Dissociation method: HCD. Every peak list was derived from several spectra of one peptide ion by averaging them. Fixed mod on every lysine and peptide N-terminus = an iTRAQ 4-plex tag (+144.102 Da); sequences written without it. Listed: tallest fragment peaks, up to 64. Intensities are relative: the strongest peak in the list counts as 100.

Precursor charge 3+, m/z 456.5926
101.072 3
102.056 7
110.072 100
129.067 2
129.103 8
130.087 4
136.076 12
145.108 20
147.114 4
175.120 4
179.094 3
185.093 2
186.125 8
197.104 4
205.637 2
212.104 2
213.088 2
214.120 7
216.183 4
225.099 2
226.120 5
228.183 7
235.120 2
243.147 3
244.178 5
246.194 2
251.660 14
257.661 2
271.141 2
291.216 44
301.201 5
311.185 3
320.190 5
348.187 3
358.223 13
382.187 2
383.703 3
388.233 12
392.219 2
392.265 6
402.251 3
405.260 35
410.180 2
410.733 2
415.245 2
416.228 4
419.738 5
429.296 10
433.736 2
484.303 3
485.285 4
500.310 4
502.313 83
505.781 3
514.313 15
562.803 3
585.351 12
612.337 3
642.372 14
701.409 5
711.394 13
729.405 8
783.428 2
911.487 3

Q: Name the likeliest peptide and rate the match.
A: VNVGAGSHPNK, probability 99%

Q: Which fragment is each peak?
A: 101.072 -> internal GA-CO | 110.072 -> immonium H | 129.067 -> internal GA | 145.108 -> cleaved tag | 186.125 -> internal NV-CO | 197.104 -> internal SH-CO | 212.104 -> internal PN | 214.120 -> internal NV | 216.183 -> a1 | 225.099 -> internal SH | 235.120 -> internal HP | 243.147 -> y3-NH3++ | 244.178 -> b1 | 251.660 -> y3++ | 271.141 -> internal NVG | 291.216 -> y1 | 320.190 -> y4++ | 358.223 -> b2 | 383.703 -> y6-NH3++ | 388.233 -> y2-NH3 | 392.219 -> y6++ | 405.260 -> y2 | 429.296 -> a3 | 433.736 -> b8++ | 484.303 -> y3-H2O | 485.285 -> y3-NH3 | 502.313 -> y3 | 505.781 -> y9++ | 514.313 -> b4 | 562.803 -> y10++ | 585.351 -> b5 | 642.372 -> b6 | 701.409 -> a7 | 711.394 -> b7-H2O | 729.405 -> b7 | 783.428 -> y6 | 911.487 -> y8

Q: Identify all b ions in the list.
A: b1, b2, b4, b5, b6, b7 and b8.